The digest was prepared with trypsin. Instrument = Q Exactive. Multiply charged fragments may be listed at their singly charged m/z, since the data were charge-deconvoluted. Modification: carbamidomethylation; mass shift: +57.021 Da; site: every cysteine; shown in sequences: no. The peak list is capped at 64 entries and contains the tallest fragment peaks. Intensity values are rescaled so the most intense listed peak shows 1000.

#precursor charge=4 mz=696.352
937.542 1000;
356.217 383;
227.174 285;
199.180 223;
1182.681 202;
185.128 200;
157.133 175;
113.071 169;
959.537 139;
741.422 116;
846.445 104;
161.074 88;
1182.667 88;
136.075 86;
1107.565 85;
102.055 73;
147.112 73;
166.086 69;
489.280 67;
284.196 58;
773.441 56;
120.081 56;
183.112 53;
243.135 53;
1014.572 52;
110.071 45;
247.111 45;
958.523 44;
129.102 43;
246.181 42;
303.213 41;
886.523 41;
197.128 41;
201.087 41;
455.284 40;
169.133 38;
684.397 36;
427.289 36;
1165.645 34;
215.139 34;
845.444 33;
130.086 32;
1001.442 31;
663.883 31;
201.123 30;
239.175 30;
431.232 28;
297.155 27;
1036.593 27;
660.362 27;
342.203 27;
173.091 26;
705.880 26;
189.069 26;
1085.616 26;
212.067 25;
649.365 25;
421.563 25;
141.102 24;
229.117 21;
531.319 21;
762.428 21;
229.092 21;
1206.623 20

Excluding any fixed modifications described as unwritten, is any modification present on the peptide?
The answer is no.

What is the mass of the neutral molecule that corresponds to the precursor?
2781.379 Da, which is the difference m/z − 1.00728 multiplied by 4.

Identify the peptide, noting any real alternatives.
GMGYIHDGVAEELNNPAGAILEIDRK, 99%

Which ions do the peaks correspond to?
m/z 102.06: imm E
m/z 110.07: imm H
m/z 129.10: y1-H2O
m/z 130.09: y1-NH3
m/z 136.08: imm Y
m/z 147.11: y1
m/z 161.07: a2
m/z 189.07: b2
m/z 303.21: y2
m/z 531.32: y4
m/z 660.36: y5
m/z 705.88: y13^2
m/z 762.43: y14^2
m/z 773.44: y6
m/z 846.45: y23^3
m/z 886.52: y7
m/z 1001.44: b10
m/z 1014.57: y9
m/z 1085.62: y10
m/z 1165.65: y11-NH3
m/z 1182.68: y11

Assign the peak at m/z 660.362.
m/z 660.362 represents y5, namely the last 5 residues (EIDRK), charge 1+.